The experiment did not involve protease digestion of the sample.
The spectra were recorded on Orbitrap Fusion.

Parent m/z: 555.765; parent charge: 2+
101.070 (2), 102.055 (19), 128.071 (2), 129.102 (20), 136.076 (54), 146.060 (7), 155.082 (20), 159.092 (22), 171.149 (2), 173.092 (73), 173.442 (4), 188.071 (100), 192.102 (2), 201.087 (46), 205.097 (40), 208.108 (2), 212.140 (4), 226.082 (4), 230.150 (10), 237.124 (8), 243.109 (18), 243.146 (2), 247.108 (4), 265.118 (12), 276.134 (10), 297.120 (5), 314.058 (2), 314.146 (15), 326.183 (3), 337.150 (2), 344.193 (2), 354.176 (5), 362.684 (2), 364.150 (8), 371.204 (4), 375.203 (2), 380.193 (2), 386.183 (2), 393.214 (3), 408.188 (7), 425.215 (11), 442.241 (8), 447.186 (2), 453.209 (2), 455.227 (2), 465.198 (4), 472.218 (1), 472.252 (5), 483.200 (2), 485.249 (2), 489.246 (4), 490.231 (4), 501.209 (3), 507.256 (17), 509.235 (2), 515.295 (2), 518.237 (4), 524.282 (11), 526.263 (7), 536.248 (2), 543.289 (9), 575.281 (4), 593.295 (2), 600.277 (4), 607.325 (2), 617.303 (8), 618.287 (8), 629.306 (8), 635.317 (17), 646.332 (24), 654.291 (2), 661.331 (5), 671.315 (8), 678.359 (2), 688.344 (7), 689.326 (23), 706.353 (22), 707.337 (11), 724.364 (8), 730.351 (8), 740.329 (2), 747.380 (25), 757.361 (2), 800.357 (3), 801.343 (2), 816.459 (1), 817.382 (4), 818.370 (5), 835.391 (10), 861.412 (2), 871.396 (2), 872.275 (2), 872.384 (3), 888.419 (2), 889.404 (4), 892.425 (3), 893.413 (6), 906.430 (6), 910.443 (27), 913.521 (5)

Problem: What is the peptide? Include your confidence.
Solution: AEYTKNQAW (0.99)

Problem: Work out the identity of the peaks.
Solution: {"205.097": "y1 +W", "276.134": "y2 +A", "518.237": "y4 +NQ", "646.332": "y5 +K", "747.380": "y6 +T", "910.443": "y7 +Y", "201.087": "b2 +AE", "364.150": "b3 +Y", "465.198": "b4 +T", "593.295": "b5 +K", "707.337": "b6 +N", "354.176": "b6^2", "835.391": "b7 +Q", "906.430": "b8 +A", "386.183": "y3-H2O", "501.209": "y4-NH3", "629.306": "y5-NH3", "730.351": "y6-NH3", "892.425": "y7-H2O", "893.413": "y7-NH3", "447.186": "b4-H2O", "575.281": "b5-H2O", "689.326": "b6-H2O", "817.382": "b7-H2O", "818.370": "b7-NH3", "888.419": "b8-H2O", "889.404": "b8-NH3", "173.092": "a2", "212.140": "int(TK-H2O)", "230.150": "int(TK)", "237.124": "int(YT-CO)", "243.109": "int(NQ)", "243.146": "int(KN)", "247.108": "int(YT-H2O)", "265.118": "int(YT)", "314.146": "int(NQA)", "326.183": "int(TKN-H2O)", "344.193": "int(TKN)", "371.204": "int(KNQ)", "375.203": "int(YTK-H2O)", "393.214": "int(YTK)", "442.241": "int(KNQA)", "472.252": "int(TKNQ)", "507.256": "int(YTKN)", "101.070": "imm Q", "102.055": "imm E", "136.076": "imm Y", "159.092": "imm W"}

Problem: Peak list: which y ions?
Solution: y1, y2, y4, y5, y6 and y7.

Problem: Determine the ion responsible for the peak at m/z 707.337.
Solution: m/z 707.337 represents b6, namely the first 6 residues (AEYTKN), charge 1+.

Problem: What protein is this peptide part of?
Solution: Protein O-glucosyltransferase 1 (POGLUT1, Q8NBL1), residues 234 to 242.

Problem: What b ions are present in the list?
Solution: b2, b3, b4, b5, b6, b7 and b8.